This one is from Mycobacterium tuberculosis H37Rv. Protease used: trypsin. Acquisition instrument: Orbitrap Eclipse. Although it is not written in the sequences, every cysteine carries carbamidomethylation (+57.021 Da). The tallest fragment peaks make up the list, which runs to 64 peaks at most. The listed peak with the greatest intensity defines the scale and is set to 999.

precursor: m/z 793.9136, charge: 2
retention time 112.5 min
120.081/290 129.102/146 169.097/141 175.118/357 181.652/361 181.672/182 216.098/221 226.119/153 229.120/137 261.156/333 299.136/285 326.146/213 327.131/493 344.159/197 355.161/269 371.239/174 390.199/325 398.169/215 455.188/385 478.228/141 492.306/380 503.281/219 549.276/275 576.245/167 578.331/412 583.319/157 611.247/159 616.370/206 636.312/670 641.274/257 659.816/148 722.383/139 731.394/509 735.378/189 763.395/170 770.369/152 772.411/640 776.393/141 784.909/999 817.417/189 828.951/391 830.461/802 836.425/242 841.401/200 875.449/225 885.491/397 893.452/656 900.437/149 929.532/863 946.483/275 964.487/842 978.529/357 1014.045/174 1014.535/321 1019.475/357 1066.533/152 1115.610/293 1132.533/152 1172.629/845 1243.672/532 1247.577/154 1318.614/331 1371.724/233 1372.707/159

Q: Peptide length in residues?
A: Number of residues: 16.

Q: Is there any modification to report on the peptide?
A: No, there is none to report.

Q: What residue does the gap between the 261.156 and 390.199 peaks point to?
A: The spacing comes out at 129.043. That corresponds to glutamate (E), residue mass 129.043.

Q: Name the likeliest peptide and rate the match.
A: QSGAAGWVVDLLEGGK
Confidence: 0.99

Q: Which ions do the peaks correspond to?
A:
y_3	261.156
y_4	390.199
y_5	503.281
y_6	616.370
y_7	731.394
y_8	830.461
y_9	929.532
y_10	1115.610
y_11	1172.629
y_12	1243.672
y_14	1371.724
b_2	216.098
b_4	344.159
y_1-18	129.102
b_4-18	326.146
b_4-17	327.131
b_5-17	398.169
b_6-17	455.188
b_7-17	641.274
b_11-18	1066.533
prec-18^2+	784.909
internal DL	229.120

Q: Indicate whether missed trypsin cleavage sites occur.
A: Missed sites: 0.

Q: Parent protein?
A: Uncharacterized protein Rv2305 (Rv2305, P9WLD1), residues 313 to 328.

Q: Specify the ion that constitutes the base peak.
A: m/z 784.909 is labelled prec-18^2+, which refers to the whole peptide after loss of water.